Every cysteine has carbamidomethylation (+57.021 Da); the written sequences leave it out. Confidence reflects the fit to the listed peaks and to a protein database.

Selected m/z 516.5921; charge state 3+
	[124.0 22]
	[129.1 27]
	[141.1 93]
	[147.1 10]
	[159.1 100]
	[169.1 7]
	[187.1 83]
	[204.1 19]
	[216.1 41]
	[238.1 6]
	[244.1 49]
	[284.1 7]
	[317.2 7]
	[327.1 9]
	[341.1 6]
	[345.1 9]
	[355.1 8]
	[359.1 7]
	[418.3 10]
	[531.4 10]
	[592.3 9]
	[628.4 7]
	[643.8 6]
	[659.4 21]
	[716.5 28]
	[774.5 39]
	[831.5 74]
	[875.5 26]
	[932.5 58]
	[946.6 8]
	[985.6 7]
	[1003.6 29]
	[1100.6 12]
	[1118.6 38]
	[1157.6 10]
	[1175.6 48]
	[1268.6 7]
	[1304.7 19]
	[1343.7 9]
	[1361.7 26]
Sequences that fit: no peptide assigned
Observed mass: 1546.754 Da

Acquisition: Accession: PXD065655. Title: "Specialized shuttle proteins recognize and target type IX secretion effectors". Origin (species): Flavobacterium johnsoniae. Protease: trypsin. Instrument = Q Exactive Plus. Fragments were measured at unit resolution, so match them within 0.5 m/z.